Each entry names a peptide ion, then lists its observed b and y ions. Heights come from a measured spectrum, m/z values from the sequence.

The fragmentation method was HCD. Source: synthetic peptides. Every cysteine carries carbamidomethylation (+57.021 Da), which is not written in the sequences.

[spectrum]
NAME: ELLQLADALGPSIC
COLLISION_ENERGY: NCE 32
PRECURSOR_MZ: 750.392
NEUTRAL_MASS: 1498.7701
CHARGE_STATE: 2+
179.048   100 y(1), 292.133   42 y(2), 533.239   34 y(5), 476.217   33 y(4), 854.462   30 b(8), 243.134   23 b(2), 484.277   17 b(4), 597.361   15 b(5), 783.425   13 b(7), 668.398   10 b(6)
967.546   10 b(9), 1024.567   10 b(10), 356.218   7 b(3), 646.323   5 y(6)

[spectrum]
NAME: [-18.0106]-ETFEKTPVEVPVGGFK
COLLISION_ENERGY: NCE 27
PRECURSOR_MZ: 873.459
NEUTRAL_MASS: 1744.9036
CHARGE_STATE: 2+
1028.578   100 y(10), 604.345   48 y(6), 718.341   46 b(6), 1129.625   36 y(11), 703.414   12 y(7), 617.293   11 b(5), 1142.573   10 b(10), 408.224   8 y(4), 489.198   8 b(4), 629.364   7 y(12)^2+
832.456   7 y(8), 360.155   4 b(3), 914.462   4 b(8), 1257.720   4 y(12), 351.203   3 y(3), 693.885   3 y(13)^2+, 1043.504   3 b(9), 147.113   2 y(1), 294.181   2 y(2), 931.525   2 y(9)

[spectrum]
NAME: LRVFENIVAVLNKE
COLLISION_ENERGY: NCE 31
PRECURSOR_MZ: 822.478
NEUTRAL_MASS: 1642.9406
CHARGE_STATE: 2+
1141.673   100 b(10), 1042.604   72 b(9), 1254.757   66 b(11), 276.155   63 y(2), 1368.800   52 b(12), 390.198   51 y(3), 971.567   46 b(8), 521.806   43 b(9)^2+, 503.282   40 y(4), 872.499   39 b(7)
486.287   26 b(8)^2+, 436.753   21 b(7)^2+, 602.351   17 y(5), 673.388   17 y(6), 759.415   14 b(6), 148.060   11 y(1), 571.340   11 b(10)^2+, 645.372   11 b(5), 772.456   6 y(7)

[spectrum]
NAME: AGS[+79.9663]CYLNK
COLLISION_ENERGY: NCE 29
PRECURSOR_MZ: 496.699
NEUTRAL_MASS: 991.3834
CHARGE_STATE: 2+
261.156   100 y(2), 537.303   67 y(4), 374.240   51 y(3), 147.113   47 y(1), 697.334   38 y(5), 129.066   25 b(2), 864.332   17 y(6), 296.064   10 b(3), 921.354   10 y(7), 349.171   6 y(5)^2+

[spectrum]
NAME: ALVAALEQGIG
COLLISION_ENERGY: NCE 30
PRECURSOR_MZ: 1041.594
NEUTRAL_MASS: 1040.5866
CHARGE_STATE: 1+
426.271   100 b(5), 355.234   54 b(4), 539.355   49 b(6), 853.478   45 b(9), 668.398   34 b(7), 284.197   33 b(3), 185.128   18 b(2), 374.203   9 y(4), 796.456   7 b(8), 503.246   5 y(5)
189.123   3 y(2), 616.330   3 y(6), 966.562   3 b(10)

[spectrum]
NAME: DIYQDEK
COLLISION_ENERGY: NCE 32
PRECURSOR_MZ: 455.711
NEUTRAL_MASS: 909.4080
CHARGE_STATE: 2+
682.304   100 y(5), 391.182   37 y(3), 147.113   28 y(1), 276.155   24 y(2), 229.118   17 b(2), 519.241   14 y(4), 392.182   4 b(3), 341.656   2 y(5)^2+, 520.240   1 b(4)

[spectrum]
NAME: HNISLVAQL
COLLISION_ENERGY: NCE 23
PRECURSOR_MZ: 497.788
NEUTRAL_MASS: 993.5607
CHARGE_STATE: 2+
664.378   100 b(6), 735.415   50 b(7), 368.211   45 b(7)^2+, 565.309   32 b(5), 332.692   27 b(6)^2+, 863.473   24 b(8), 260.160   20 y(2), 132.102   14 y(1), 331.198   11 y(3), 432.240   7 b(8)^2+
365.193   5 b(3), 452.225   3 b(4), 252.109   2 b(2), 430.266   2 y(4)

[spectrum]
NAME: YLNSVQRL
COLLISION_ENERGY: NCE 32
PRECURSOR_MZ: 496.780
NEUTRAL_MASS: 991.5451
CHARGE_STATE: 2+
716.405   100 y(6), 602.362   27 y(5), 277.155   17 b(2), 416.262   15 y(3), 829.489   15 y(7), 515.330   11 y(4), 288.203   5 y(2), 391.198   3 b(3)